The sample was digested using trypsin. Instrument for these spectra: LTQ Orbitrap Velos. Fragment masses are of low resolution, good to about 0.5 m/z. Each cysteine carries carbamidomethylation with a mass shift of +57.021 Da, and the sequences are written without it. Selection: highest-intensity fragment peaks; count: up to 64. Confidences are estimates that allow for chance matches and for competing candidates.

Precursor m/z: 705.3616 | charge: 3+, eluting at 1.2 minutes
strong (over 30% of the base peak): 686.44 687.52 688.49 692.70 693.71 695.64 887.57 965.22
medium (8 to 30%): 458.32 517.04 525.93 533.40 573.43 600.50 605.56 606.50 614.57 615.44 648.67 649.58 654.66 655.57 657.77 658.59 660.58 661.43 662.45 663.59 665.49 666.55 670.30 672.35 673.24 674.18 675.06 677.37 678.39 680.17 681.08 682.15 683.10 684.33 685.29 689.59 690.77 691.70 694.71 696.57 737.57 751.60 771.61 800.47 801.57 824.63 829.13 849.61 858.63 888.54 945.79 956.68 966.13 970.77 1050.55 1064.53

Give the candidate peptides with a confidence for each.
* GQNVTIHGWAYSINDGLLR - very strong, 99%

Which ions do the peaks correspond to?
  458.32 y4
  573.43 y5
  687.52 y6
  800.47 y7
  887.57 y8
  1050.55 y9
  525.93 y9++
  654.66 y11++
  683.10 y12++
  751.60 y13++
  858.63 y15++
  965.22 y17++
  686.44 y18+++
  1064.53 b10
  614.57 b11++
  771.61 b14++
  829.13 b15++
  970.77 b18++
  688.49 y6 M+1
  801.57 y7 M+1
  888.54 y8 M+1

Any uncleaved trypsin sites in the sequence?
None present.